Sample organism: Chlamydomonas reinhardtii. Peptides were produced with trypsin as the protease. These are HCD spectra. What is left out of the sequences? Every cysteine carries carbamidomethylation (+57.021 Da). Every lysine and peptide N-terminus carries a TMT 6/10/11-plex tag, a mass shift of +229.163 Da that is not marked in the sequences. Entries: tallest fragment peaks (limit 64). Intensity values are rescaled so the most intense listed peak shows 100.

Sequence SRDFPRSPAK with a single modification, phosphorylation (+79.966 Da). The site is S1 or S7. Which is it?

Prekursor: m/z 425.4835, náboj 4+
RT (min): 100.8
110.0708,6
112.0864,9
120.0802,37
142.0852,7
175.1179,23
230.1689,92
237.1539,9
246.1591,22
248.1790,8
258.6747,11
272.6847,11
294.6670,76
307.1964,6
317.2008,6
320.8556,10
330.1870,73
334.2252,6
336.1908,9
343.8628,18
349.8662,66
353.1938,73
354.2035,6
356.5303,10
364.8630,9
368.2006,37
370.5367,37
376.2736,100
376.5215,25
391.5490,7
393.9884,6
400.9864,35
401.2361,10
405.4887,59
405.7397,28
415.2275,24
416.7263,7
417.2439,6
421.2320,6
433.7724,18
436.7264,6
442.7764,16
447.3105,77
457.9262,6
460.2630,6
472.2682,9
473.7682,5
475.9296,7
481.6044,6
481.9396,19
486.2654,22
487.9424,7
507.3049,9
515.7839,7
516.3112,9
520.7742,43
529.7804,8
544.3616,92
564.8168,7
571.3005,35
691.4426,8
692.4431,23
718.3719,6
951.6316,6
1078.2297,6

Site assignment: S7 (SRDFPRS[Phospho]PAK). The observation of b3^2+ at 294.6670, b6^3+ at 330.1870 and b4^2+ at 368.2006 is consistent with S7 and inconsistent with S1.

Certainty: 99%
Peak assignments: 376.2736 (y1), 544.3616 (y3), 230.1689 (cleaved tag), 447.3105 (y2), 294.6670 (b3^2+), 330.1870 (b6^3+), 120.0802 (imm. F), 368.2006 (b4^2+), 400.9864 (precursor-H3PO4^4+), 571.3005 (b3-NH3), 486.2654 (b6-NH3^2+), 433.7724 (y6-H3PO4^2+), 272.6847 (y3^2+), 401.2361 (precursor-H3PO4^4+ iso1), 237.1539 (b2^2+), 507.3049 (y7-H3PO4^2+), 112.0864 (imm. R-NH3), 416.7263 (b5^2+), 564.8168 (y8-H3PO4^2+), 307.1964 (y4-H3PO4^2+), 317.2008 (b1), 718.3719 (b4-NH3)